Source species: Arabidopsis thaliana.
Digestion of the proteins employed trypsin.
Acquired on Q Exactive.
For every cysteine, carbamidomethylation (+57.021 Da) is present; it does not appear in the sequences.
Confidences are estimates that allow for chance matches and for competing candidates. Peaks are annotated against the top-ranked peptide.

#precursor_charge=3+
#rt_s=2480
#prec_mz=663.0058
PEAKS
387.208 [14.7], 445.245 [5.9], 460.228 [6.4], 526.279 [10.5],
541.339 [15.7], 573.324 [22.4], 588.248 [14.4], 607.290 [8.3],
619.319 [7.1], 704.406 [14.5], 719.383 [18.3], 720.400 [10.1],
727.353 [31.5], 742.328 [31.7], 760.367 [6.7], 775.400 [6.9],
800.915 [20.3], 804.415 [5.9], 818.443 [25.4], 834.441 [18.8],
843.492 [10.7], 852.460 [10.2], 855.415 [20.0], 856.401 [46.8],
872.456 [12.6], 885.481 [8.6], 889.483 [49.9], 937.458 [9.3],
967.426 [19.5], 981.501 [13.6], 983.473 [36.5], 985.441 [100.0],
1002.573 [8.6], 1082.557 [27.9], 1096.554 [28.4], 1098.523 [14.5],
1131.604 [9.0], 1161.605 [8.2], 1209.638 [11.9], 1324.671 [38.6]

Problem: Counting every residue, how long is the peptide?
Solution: The peptide has 17 residues.

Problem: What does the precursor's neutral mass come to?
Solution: 1985.996 Da. Working: subtract the proton mass 1.00728 from the m/z, then multiply by 3.

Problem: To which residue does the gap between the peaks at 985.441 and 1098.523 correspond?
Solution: Spacing 113.082 -> leucine or isoleucine (L/I), residue mass 113.084.

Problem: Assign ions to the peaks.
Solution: [(445.25, "b8²⁺"), (526.28, "y4"), (541.34, "b5"), (704.41, "b6"), (727.35, "y6"), (818.44, "b7"), (856.40, "y7"), (872.46, "b8-NH3"), (889.48, "b8"), (967.43, "y8-H2O"), (985.44, "y8"), (1002.57, "b9"), (1098.52, "y9"), (1131.60, "b10")]

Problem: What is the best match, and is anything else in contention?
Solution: KADLLYNAIEESNGFFR
Certainty: very strong, 99%
Other candidates: none found

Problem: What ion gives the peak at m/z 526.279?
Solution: Ion y4 is the peak at m/z 526.279: the last 4 residues (GFFR), charge 1+.

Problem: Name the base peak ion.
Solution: The identity of the m/z 985.441 peak is y8: the last 8 residues (EESNGFFR), charge 1+.

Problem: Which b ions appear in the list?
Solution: b5, b6, b7, b8, b9 and b10.